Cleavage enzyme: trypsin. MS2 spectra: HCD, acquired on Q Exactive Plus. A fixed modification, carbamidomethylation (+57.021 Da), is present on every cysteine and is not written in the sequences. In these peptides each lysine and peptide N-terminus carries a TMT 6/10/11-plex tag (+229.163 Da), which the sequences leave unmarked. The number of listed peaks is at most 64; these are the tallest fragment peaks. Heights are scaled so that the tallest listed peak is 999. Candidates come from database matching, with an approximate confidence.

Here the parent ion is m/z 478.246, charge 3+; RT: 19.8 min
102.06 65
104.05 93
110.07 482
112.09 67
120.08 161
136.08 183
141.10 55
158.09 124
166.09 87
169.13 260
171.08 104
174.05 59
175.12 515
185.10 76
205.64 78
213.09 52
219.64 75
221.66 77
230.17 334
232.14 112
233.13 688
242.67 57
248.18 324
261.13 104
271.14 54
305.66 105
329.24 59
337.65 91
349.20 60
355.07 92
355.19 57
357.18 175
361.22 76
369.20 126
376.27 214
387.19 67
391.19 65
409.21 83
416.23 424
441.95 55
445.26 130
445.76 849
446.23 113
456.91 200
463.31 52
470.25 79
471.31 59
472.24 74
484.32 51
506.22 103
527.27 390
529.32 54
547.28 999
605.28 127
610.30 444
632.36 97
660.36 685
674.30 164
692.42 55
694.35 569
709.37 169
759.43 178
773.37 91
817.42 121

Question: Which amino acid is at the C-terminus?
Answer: R = arginine.

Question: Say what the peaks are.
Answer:
y(1)	175.12
y(2)	232.14
y(3)	369.20
y(3)^2	185.10
y(4)	470.25
y(5)	527.27
y(6)	674.30
y(6)^2	337.65
y(7)	773.37
y(7)^2	387.19
b(2)	416.23
b(3)	547.28
b(4)	660.36
b(5)	759.43
y(1)-NH3	158.09
y(6)-CH4SO	610.30
y(6)-CH4SO^2	305.66
y(7)-CH4SO	709.37
y(7)-CH4SO^2	355.19
a(4)	632.36
p-CH4SO^3	456.91
p-H2O^3	472.24
M immonium	104.05
H immonium	110.07
R-NH3 immonium	112.09
cleaved tag	230.17

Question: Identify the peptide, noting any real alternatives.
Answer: ADMIVM(ox)GTHGR (very high, 99%)

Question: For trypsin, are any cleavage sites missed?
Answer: No missed cleavages.

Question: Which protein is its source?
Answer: Universal stress protein (DQK91_14600, A0A6P1ZEU8), residues 107 to 117.

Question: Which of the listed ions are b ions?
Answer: b2, b3, b4 and b5.